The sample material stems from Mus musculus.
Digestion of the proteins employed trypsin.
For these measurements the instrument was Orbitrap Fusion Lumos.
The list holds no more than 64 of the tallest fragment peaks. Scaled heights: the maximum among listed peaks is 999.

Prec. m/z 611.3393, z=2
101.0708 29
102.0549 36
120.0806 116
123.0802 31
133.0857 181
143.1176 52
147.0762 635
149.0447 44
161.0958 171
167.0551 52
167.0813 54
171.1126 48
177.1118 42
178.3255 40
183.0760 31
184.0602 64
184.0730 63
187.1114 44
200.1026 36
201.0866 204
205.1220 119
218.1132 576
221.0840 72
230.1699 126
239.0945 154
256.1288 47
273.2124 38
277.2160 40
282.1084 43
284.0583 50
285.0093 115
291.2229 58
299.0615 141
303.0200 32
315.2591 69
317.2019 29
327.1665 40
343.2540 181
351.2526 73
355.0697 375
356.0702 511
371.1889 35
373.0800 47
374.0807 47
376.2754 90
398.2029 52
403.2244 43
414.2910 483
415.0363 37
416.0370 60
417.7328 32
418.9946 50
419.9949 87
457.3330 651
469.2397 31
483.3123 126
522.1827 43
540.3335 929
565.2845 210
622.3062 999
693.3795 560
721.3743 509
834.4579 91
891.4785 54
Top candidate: (tmt)-LAC(triox)GVIGIAQ [very likely]
PTMs: a TMT 6/10/11-plex tag on the N-terminus and trioxidation on C3
Formula: C49[13C]4H93N12[15N]O17S
Mass error: +0.2 ppm
Matched intensity: 47%
Bonds covered: 9 of 9
Source protein: Superoxide dismutase [Cu-Zn] (Sod1, P08228)
Location: 145-154
Species: Mus musculus
Residues the ladder does not order: none
Fragment assignments:
ion	m/z
b4	622.3062
y1	147.0762
y2	218.1132
a5	693.3795
b5	721.3743
b2	414.2910
b3	565.2845
y2-NH3	201.0866
b1	343.2540
tag ion	230.1699
b6	834.4579
a1	315.2591
b7	891.4785
y2-H2O	200.1026
y4-NH3	371.1889
Imm-Q	101.0708